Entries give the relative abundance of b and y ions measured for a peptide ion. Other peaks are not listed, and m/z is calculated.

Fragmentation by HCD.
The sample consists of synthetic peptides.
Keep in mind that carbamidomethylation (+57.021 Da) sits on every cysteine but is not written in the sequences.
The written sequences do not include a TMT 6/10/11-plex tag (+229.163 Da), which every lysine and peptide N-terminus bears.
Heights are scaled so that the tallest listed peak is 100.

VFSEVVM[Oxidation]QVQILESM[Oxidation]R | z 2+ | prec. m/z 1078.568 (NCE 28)
175.12	25	y1
329.24	100	b1
409.19	25	y3
476.31	38	b2
538.23	12	y4
563.34	25	b3
651.31	12	y5
692.38	62	b4
791.45	75	b5
890.52	75	b6
892.46	25	y7
991.52	12	y8
1037.55	62	b7
1119.58	12	y9
1165.61	12	b8
1264.68	25	b9
1266.62	12	y10
1365.69	12	y11
1392.74	12	b10
1505.82	12	b11
1618.91	12	b12

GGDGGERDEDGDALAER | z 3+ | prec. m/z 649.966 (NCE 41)
175.12	53	y1
287.19	2	b1
304.16	5	y2
344.21	1	b2
375.20	12	y3
429.72	7	b7++
459.24	40	b3
487.23	12	b8++
488.28	7	y4
516.26	10	b4
551.75	6	b9++
559.32	58	y5
573.28	25	b5
609.27	42	b10++
623.79	6	y11++
637.78	4	b11++
674.35	12	y6
695.29	100	b12++
702.33	19	b6
716.82	6	y13++
730.81	32	b13++
731.37	40	y7
745.33	47	y14++
787.35	12	b14++
822.87	5	b15++
831.35	2	y16++
846.40	14	y8
887.39	6	b16++
975.44	8	y9
1090.46	11	y10
1389.57	1	b12

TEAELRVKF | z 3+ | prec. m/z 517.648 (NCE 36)
166.09	4	y1
331.22	5	b1
389.76	1	y4++
446.30	100	y5++
460.26	19	b2
465.27	12	b6++
510.82	1	y6++
514.80	2	b7++
523.34	27	y2
531.30	26	b3
546.34	16	y7++
610.86	6	y8++
622.41	25	y3
660.34	84	b4
773.42	7	b5
1028.59	1	b7

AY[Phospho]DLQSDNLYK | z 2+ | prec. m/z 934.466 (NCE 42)
301.21	42	b1
376.28	69	y1
539.34	39	y2
544.24	18	b2
652.42	11	y3
659.26	100	b3
766.47	20	y4
772.35	19	b4
881.49	4	y5
900.41	12	b5
968.53	8	y6
987.44	2	b6
1096.58	3	y7
1102.47	12	b7
1209.67	4	y8
1216.51	9	b8
1324.69	2	y9

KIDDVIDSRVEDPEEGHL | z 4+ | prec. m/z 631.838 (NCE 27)
269.16	5	y2
326.18	5	y3
408.27	5	b3++
465.79	5	b4++
615.34	70	b12+++
629.38	100	b7++
634.30	65	y11++
681.32	20	y6
690.71	10	b14+++
733.72	10	b15+++
752.73	30	b16+++

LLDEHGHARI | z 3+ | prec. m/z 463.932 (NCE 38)
132.10	2	y1
277.16	6	y5++
288.20	4	y2
343.25	24	b1
345.69	20	y6++
359.24	13	y3
410.21	5	y7++
419.24	8	b5++
447.75	3	b6++
456.34	16	b2
467.73	4	y8++
496.30	26	y4
516.28	3	b7++
524.27	3	y9++
551.80	2	b8++
553.32	73	y5
571.37	100	b3
690.38	6	y6
700.41	47	b4
819.42	2	y7
837.47	1	b5
894.49	2	b6
934.45	3	y8
1047.53	1	y9

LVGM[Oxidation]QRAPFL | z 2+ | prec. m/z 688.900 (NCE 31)
343.25	100	b1
376.22	60	y3
442.32	60	b2
465.77	40	b6++
501.29	20	b7++
623.35	20	b9++
935.48	20	y8
1034.55	20	y9

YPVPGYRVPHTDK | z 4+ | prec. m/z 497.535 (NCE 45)
246.15	1	y2++
376.28	33	y1
393.23	100	b1
490.29	7	b2
491.30	14	y2
531.80	15	b7++
532.30	11	y12+++
541.32	1	y7++
581.33	2	b8++
589.35	10	b3
592.35	11	y3
651.36	2	y9++
699.89	4	y10++
729.41	3	y4
743.43	2	b5
826.46	6	y5
906.49	1	b6
925.53	1	y6

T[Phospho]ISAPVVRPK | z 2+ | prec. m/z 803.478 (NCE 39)
376.28	36	y1
411.18	26	b1
462.81	12	y6++
473.33	100	y2
598.39	10	y9++
629.43	6	y3
728.50	10	y4
924.62	64	y6
995.66	24	y7
1082.69	55	y8
1195.77	43	y9